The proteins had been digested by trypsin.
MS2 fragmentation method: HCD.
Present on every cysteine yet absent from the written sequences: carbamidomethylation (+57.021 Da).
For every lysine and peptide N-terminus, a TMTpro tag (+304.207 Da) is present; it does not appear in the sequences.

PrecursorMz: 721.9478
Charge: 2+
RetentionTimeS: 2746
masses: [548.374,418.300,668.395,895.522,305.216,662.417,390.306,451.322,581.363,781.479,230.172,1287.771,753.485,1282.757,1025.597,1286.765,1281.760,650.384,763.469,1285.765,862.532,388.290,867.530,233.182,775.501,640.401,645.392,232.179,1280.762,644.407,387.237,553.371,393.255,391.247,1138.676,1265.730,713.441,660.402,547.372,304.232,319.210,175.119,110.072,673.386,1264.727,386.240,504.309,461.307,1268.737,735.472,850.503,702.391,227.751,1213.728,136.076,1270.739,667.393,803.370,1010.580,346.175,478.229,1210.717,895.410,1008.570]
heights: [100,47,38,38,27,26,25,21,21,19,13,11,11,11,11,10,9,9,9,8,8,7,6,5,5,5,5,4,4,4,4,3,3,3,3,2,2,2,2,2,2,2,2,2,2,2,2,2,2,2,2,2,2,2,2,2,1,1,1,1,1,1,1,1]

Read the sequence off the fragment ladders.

Precursor (2+) at m/z 721.9478: neutral mass 1441.881 Da.

y-ion ladder, read starting at the C-terminus, from H2O plus a proton (19.018):
y1 451.322: +432.304 = K(+304.21)
y2 548.374: +97.052 = P
y3 662.417: +114.043 = N
y4 775.501: +113.084 = L/I
y5 862.532: +87.031 = S
y6 1025.597: +163.065 = Y
Beyond the last y ion, up to the whole peptide (MH+): 417.29 = L/I with the terminal +304.21

b ions: N-terminus first, starting mass one proton (1.007):
b1 418.300: +417.293 = L/I with the terminal +304.21
b2 581.363: +163.063 = Y
b3 668.395: +87.032 = S
b4 781.479: +113.084 = L/I
b5 895.522: +114.043 = N
Spacing between the final b ion and MH+ minus water: 529.36 = a gap (could be K(+304.21) + P, in either order)

This spectrum was matched to IYSINPK, which has a computed mass of 1441.879 Da. These steps cannot tell L from I.

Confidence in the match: very strong
Peak labels: y1 at 451.322; y2 at 548.374; y3 at 662.417; y4 at 775.501; y5 at 862.532; y6 at 1025.597; b1 at 418.300; b2 at 581.363; b3 at 668.395; b4 at 781.479; b5 at 895.522; y3-H2O at 644.407; y3-NH3 at 645.392; y6-NH3 at 1008.570; b3-H2O at 650.384; b4-H2O at 763.469; a1 at 390.306; a2 at 553.371; a3 at 640.401; a4 at 753.485; a5 at 867.530; precursor-NH3++ at 713.441; internal YSIN at 478.229; immonium Y at 136.076; intact tag at 305.216